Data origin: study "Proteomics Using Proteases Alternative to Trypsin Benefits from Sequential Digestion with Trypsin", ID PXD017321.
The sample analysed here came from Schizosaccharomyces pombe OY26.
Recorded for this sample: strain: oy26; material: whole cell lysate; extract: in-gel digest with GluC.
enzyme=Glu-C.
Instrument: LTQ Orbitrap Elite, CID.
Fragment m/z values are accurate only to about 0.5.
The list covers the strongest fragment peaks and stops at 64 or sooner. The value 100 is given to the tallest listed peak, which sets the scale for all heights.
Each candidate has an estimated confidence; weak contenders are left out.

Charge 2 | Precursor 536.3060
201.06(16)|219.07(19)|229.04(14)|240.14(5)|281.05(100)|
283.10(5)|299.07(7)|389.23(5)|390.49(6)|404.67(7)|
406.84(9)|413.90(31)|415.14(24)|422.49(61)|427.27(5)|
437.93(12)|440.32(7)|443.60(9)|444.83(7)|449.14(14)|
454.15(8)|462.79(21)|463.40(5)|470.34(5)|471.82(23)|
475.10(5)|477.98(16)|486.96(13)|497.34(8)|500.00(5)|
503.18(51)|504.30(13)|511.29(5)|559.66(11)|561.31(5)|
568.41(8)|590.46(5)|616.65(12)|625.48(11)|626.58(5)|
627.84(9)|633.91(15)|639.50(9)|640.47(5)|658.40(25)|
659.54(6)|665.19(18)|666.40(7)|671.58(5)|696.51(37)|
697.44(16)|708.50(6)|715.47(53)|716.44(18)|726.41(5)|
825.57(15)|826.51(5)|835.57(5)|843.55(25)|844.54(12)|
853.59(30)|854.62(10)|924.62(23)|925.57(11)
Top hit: VEKGPKTIAE
Estimated probability: 99%
Chemical formula: C47H82N12O16
Calculated monoisotopic mass: 1070.5972 Da
Error: +0.3 ppm
Cleavages seen: 8 of 9
From protein: Eukaryotic translation initiation factor 4 gamma (tif471, Q10475)
Position in protein: 1252-1261
Species: Schizosaccharomyces pombe
Precursor neutral mass: 1070.597 Da
Order not shown by the fragments: T7-I8
Peak labels:
201.06(16) a2 or y2-18|219.07(19) y2|229.04(14) b2|240.14(5) unknown|281.05(100) y5^2|
283.10(5) unknown|299.07(7) unknown|389.23(5) unknown|390.49(6) unknown|404.67(7) unknown|
406.84(9) unknown|413.90(31) unknown|415.14(24) unknown|422.49(61) y8^2|427.27(5) unknown|
437.93(12) unknown|440.32(7) unknown|443.60(9) unknown|444.83(7) unknown|449.14(14) unknown|
454.15(8) unknown|462.79(21) b9^2|463.40(5) unknown|470.34(5) unknown|471.82(23) unknown|
475.10(5) unknown|477.98(16) unknown|486.96(13) y9^2|497.34(8) unknown|500.00(5) unknown|
503.18(51) unknown|504.30(13) unknown|511.29(5) b5|559.66(11) unknown|561.31(5) y5|
568.41(8) unknown|590.46(5) unknown|616.65(12) unknown|625.48(11) unknown|626.58(5) unknown|
627.84(9) unknown|633.91(15) unknown|639.50(9) b6|640.47(5) unknown|658.40(25) y6|
659.54(6) y6 13C|665.19(18) unknown|666.40(7) unknown|671.58(5) unknown|696.51(37) unknown|
697.44(16) unknown|708.50(6) unknown|715.47(53) y7|716.44(18) y7 13C|726.41(5) unknown|
825.57(15) a8 or y8-18|826.51(5) unknown|835.57(5) b8-18|843.55(25) y8|844.54(12) y8 13C|
853.59(30) b8|854.62(10) b8 13C|924.62(23) b9|925.57(11) b9 13C